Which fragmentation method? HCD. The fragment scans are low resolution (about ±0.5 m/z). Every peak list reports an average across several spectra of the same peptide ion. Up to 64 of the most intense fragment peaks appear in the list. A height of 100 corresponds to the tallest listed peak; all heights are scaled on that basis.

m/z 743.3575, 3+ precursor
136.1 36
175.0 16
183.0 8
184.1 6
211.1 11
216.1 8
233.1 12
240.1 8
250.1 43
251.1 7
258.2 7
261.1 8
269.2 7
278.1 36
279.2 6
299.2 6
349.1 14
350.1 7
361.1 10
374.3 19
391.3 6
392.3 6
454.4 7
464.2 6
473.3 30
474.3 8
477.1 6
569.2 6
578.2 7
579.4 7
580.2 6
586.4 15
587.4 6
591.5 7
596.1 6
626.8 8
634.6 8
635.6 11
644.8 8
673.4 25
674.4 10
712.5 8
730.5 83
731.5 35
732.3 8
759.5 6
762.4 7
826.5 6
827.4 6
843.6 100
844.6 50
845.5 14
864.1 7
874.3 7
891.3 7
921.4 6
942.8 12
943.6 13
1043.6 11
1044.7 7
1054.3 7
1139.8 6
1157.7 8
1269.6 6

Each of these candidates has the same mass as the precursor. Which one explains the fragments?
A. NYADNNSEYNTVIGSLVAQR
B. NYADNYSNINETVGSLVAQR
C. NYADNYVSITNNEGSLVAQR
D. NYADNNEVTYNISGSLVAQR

Answer A: NYADNNSEYNTVIGSLVAQR.

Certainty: near certain, 99%
Annotated peaks: 843.6: y8; 730.5: y7; 844.6: y8 iso1; 250.1: a2; 278.1: b2; 136.1: imm Y; 731.5: y7 iso1; 473.3: y4; 673.4: y6; 374.3: y3; 175.0: y1 or b3(2+); 586.4: y5; 349.1: b3; 942.8: y9; 1043.6: y10; 674.4: y6 iso1; 474.3: y4 iso1; 712.5: y7-H2O; 261.1: b2-NH3; 1157.7: y11; 1054.3: b9-NH3; 578.2: b5; 579.4: y11(2+); 1044.7: y10 iso1; 891.3: b8-NH3; 464.2: b4; 587.4: y5 iso1